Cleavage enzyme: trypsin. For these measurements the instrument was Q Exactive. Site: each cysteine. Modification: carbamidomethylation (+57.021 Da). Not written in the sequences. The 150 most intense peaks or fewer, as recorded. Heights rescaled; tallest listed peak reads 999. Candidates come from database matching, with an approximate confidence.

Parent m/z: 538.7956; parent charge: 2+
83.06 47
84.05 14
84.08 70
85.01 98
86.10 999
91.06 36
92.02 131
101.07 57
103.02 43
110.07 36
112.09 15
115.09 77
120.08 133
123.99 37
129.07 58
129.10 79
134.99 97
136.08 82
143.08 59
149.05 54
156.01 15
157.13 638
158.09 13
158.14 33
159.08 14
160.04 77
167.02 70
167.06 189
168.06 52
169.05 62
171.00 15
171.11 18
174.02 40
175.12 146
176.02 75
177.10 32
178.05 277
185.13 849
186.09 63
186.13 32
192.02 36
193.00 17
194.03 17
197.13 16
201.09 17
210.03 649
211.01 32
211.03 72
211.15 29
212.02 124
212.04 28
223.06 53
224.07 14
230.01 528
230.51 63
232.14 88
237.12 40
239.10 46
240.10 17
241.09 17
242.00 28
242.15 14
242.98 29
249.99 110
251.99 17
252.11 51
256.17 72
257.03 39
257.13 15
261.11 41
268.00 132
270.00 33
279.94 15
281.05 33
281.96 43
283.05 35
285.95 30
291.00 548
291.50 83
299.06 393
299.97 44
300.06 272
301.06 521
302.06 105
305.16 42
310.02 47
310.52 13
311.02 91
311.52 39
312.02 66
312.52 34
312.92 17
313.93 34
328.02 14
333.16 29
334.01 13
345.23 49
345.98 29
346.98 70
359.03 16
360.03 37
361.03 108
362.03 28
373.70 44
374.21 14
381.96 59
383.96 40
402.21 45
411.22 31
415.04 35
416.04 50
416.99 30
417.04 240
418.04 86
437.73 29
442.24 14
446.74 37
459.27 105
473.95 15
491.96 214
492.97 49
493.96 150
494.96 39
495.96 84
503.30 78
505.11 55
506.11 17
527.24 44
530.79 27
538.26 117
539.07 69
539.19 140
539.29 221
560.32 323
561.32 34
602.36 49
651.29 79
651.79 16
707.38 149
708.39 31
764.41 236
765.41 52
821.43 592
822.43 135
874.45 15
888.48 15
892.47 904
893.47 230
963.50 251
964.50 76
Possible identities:
* LAAGGFTNLGR 99%
Molecular formula: C47H77N15O14; Calculated monoisotopic mass: 1075.5774 Da; Share of listed intensity explained: 43%; Bond coverage: 10 of 10; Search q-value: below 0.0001; Order not fixed by the main ion series: none
Peak identities: 175.12 is y_1; 232.14 is y_2; 345.23 is y_3; 459.27 is y_4; 560.32 is y_5; 707.38 is y_6; 764.41 is y_7; 821.43 is y_8; 411.22 is y_8^2; 892.47 is y_9; 446.74 is y_9^2; 963.50 is y_10; 185.13 is b_2; 256.17 is b_3; 158.09 is y_1-NH3; 442.24 is y_4-NH3; 373.70 is y_7-H2O^2; 402.21 is y_8-H2O^2; 437.73 is y_9-H2O^2; 157.13 is a_2; 101.07 is internal-AG-CO; 115.09 is internal-AA-CO; 129.07 is internal-AG; 143.08 is internal-AA; 171.11 is internal-LG; 186.09 is internal-AGG; 257.13 is internal-AAGG; 333.16 is internal-AGGF; 86.10 is imm. L/I; 112.09 is imm. R-NH3; 120.08 is imm. F; 158.14 is a_2 13C; 186.13 is b_2 13C; 374.21 is y_7-H2O^2 13C; 561.32 is y_5 13C; 708.39 is y_6 13C; 765.41 is y_7 13C; 822.43 is y_8 13C; 893.47 is y_9 13C; 964.50 is y_10 13C